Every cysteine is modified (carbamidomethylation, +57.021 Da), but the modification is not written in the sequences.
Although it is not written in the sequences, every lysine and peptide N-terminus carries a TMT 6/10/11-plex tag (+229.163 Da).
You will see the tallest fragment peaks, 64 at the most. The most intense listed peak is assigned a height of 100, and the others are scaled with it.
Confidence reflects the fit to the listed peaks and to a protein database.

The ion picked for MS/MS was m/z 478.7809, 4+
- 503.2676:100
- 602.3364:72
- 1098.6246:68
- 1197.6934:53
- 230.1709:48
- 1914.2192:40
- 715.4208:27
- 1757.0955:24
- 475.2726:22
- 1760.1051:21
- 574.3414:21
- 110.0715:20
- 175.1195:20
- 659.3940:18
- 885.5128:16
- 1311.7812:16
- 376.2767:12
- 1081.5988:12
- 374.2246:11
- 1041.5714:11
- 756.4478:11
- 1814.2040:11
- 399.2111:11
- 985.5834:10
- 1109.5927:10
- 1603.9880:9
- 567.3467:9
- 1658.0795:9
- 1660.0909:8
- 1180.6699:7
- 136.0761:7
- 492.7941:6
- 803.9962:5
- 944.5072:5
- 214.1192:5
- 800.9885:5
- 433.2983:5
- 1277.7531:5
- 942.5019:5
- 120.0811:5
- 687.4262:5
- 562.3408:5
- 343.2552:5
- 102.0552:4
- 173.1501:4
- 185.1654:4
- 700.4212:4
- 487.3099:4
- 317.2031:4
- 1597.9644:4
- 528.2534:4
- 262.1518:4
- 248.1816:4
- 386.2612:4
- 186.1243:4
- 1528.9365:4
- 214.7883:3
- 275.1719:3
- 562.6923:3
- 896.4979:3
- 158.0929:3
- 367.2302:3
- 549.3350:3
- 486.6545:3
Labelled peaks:
ion	m/z
y1 +R	175.1195
y2 +S	262.1518
y3 +H	399.2111
y4 +E	528.2534
y5 +K	885.5128
y6^2+ +V	492.7941
y7 +N	1098.6246
y8 +V	1197.6934
b1 +S	317.2031
b2 +G	374.2246
b3 +E	503.2676
b4 +V	602.3364
b5 +L	715.4208
y1-NH3	158.0929
y7-NH3	1081.5988
y8-NH3	1180.6699
a3	475.2726
a4	574.3414
a5	687.4262
int. VN-CO	186.1243
int. VN	214.1192
int. KE	487.3099
int. NVKE	700.4212
Imm-E	102.0552
Imm-H	110.0715
cleaved tag	230.1709
Candidate peptides: {"SGEVLVNVKEHSR": "99%"}
PTMs: only the fixed ones; Monoisotopic mass: 1911.0944 Da; Error: +0.1 ppm; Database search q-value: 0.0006; Organism: Homo sapiens; Residues whose order the peaks leave open: none

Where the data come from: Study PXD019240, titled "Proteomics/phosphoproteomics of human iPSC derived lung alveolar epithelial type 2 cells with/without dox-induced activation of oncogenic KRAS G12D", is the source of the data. Material from Homo sapiens was analysed. Experimental condition: strain: iPSC line with NKX2-1 GFP and SFTPC tdTomato reporters; material: iPSC-derived alveolar epithelial type 2 cells; genotype: doxycycline-inducible KRAS G12D in AAVS1; extract: whole proteome; tmt mix: doxycycline vs vehicle. The enzyme used for digestion was trypsin. The mass spectrometer used for acquisition was Q Exactive HF-X. Processing: isotope clusters collapsed and converted to charge 1; other peaks left as measured.